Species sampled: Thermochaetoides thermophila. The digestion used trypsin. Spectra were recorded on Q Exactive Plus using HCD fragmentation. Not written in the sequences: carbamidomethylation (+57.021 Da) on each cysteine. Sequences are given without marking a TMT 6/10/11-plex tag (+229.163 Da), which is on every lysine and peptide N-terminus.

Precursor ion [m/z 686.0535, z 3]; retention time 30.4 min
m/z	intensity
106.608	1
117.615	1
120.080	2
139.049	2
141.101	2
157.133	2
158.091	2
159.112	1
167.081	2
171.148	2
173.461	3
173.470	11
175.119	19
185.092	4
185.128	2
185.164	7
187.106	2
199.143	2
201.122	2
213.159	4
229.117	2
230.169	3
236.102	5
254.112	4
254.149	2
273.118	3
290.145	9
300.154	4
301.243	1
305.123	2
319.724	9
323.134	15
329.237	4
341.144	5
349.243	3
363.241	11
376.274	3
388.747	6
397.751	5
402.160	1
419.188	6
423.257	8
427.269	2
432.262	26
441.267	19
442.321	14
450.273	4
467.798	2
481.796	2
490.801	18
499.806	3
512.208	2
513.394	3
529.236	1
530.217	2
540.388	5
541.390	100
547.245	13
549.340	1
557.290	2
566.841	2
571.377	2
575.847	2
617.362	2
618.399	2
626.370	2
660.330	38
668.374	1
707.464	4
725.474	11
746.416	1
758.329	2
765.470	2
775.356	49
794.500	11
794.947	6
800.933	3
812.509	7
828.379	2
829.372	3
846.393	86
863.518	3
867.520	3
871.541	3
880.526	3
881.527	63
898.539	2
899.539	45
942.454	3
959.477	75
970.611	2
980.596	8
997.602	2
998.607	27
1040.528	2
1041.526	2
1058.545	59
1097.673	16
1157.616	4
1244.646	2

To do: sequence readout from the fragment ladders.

Taking the precursor at m/z 686.0535 with its charge of 3+, we get a neutral mass of 2055.139 Da.

From a start of water plus a proton (19.018), the y ions read from the C-terminal end:
y1 175.119: +156.101 = R
y2 290.145: +115.026 = D
y3 419.188: +129.043 = E
y4 547.245: +128.057 = Q
y5 660.330: +113.085 = L/I
y6 775.356: +115.026 = D
y7 846.393: +71.037 = A
y8 959.477: +113.084 = L/I
y9 1058.545: +99.068 = V
y10 1157.616: +99.071 = V
y11 1244.646: +87.030 = S
Intact peptide (MH+) less the final y ion: 811.50 = a gap of unknown composition

b ladder, starting at 1.007 for a proton, read from the N-terminus:
b1 329.237: +328.230 = V with the terminal +229.16
b2 442.321: +113.084 = L/I
b3 541.390: +99.069 = V
b5 725.474: +184.084 = a gap (could be P + S, in either order)
b6 812.509: +87.035 = S
b7 899.539: +87.030 = S
b8 998.607: +99.068 = V
b9 1097.673: +99.066 = V

That gives VLV(184.084 Da)SSVVLADLQEDR; these steps do not settle the rest. Read L as L or I.

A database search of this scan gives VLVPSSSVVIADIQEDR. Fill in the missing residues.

184.084 Da is PS, whose residues add up to 184.085.
The whole peptide comes to 2055.141 Da, against 2055.139 measured.

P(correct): 0.99
Assigned peaks:
y1: 175.119
y2: 290.145
y3: 419.188
y4: 547.245
y5: 660.330
y6: 775.356
y7: 846.393
y8: 959.477
y9: 1058.545
y10: 1157.616
y11: 1244.646
b1: 329.237
b2: 442.321
b3: 541.390
b5: 725.474
b6: 812.509
b7: 899.539
b8: 998.607
b9: 1097.673
y1-NH3: 158.091
y2-NH3: 273.118
y3-NH3: 402.160
y4-H2O: 529.236
y4-NH3: 530.217
y6-NH3: 758.329
y7-H2O: 828.379
y7-NH3: 829.372
y8-NH3: 942.454
y9-H2O: 1040.528
y9-NH3: 1041.526
b5-H2O: 707.464
b6-H2O: 794.500
b7-H2O: 881.527
b8-H2O: 980.596
a1: 301.243
a3: 513.394
a7: 871.541
a8: 970.611
int IA-CO: 157.133
int SV-CO: 159.112
int PS-H2O: 167.081
int VV-CO: 171.148
int PS: 185.092
int IA: 185.128
int LV-CO: 185.164
int SV: 187.106
int VV: 199.143
int DI-CO: 201.122
int LV: 213.159
int DI: 229.117
int IAD: 300.154
int PSSSVV: 557.290
tag ion: 230.169